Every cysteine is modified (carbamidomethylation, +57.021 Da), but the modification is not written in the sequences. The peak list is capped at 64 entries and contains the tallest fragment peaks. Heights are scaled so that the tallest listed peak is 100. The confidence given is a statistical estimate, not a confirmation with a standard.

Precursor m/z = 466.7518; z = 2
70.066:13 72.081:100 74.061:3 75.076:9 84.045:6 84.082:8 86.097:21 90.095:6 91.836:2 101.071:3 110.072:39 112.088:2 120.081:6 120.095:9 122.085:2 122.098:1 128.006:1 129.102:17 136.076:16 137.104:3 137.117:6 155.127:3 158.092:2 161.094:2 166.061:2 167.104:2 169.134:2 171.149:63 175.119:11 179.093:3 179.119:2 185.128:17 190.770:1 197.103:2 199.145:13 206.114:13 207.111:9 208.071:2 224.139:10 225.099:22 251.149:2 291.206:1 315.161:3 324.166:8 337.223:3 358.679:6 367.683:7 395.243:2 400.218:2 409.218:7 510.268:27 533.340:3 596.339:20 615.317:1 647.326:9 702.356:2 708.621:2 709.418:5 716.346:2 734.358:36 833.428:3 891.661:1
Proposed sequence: VVSHTSFR 99%
Chemical formula: C41H65N13O12 | Theoretical neutral mass: 931.4876 Da | Precursor mass error: +1.6 ppm | Matched intensity: 61% | Protein: Cell migration-inducing and hyaluronan-binding protein (CEMIP, Q8WUJ3) | Residues: 1258-1265
Ions assigned:
imm(V) 72.08
imm(T) 74.06
imm(H) 110.07
imm(R-NH3) 112.09
imm(F) 120.08
y1-NH3 158.09
a2 171.15
y1 175.12
internal SH-CO 197.10
b2 199.15
internal SH 225.10
y5-H2O(2+) 315.16
y5(2+) 324.17
y6-H2O(2+) 358.68
y6(2+) 367.68
y3 409.22
y4 510.27
y5 647.33
y6-H2O 716.35
y6 734.36
y7 833.43

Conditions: This one is from Homo sapiens. Recorded for this sample: material: eutopic endometrial stromal cells; clinical group: control (no endometriosis); method: SILAC spike-in standard, Q Exactive LC-MS/MS. Digestion protease: trypsin. Fragmentation: HCD.